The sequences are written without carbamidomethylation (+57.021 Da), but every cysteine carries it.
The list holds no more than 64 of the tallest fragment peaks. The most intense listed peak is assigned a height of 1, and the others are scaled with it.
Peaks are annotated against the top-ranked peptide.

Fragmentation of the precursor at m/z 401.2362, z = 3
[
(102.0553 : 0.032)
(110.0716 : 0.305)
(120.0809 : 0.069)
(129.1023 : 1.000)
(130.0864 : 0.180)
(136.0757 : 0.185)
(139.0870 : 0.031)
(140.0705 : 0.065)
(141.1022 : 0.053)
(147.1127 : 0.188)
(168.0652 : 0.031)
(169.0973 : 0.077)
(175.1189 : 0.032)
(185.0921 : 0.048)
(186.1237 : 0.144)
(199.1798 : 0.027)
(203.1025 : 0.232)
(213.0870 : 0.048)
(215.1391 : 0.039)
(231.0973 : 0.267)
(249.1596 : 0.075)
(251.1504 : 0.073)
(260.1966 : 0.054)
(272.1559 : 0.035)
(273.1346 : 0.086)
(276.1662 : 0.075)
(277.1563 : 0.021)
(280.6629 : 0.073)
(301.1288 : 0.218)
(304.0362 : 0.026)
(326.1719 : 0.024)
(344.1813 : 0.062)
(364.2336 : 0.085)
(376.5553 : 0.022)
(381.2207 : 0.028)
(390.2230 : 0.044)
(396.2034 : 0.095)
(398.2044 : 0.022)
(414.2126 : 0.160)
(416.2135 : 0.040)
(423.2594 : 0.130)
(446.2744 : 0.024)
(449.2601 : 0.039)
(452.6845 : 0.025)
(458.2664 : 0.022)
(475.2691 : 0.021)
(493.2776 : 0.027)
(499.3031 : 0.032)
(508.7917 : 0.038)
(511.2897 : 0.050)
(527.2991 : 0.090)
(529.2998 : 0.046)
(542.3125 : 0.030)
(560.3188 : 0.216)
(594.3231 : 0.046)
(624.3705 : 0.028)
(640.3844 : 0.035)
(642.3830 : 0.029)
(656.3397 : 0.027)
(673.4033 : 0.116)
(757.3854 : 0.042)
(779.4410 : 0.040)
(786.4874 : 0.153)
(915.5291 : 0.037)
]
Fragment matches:
y1 +K 147.1127
y2 +I 260.1966
y3 +Y 423.2594
y4 +H 560.3188
y4++ 280.6629
y5 +I 673.4033
y6 +L 786.4874
y7 +E 915.5291
y7++ 458.2664
y8++ +T 508.7917
b2 +GK 186.1237
b4 +TE 416.2135
b5 +L 529.2998
b6 +I 642.3830
b7 +H 779.4410
b7++ 390.2230
y1-H2O 129.1023
y1-NH3 130.0864
y7-H2O++ 449.2601
b2-NH3 169.0973
b4-H2O 398.2044
b5-H2O 511.2897
b6-H2O 624.3705
b7-H2O++ 381.2207
TEL-H2O internal 326.1719
TEL internal 344.1813
LIH internal 364.2336
IHY internal 414.2126
ELIH internal 493.2776
LIHY internal 527.2991
imm. E 102.0553
imm. H 110.0716
imm. Y 136.0757
Best candidate: GKTELIHYIK
Chance of being right: 99%
Chemical formula: C56H92N14O15
Theoretical neutral mass: 1200.6867 Da
Mass error: +0.1 ppm
From protein: Phosphoenolpyruvate synthase (ppsA, A0AAI8QG50)
Species: Helicobacter cinaedi
Measured neutral mass: 1200.687 Da
Residues whose order the peaks leave open: G1-K2

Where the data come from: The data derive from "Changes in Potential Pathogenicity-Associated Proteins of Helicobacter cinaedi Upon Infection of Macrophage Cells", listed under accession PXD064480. Origin (species): Helicobacter cinaedi CCUG 18818 = ATCC BAA-847. Conditions of this sample: strain: ATCC BAA-847. The proteins were cleaved with trypsin. Data were collected on Q Exactive HF.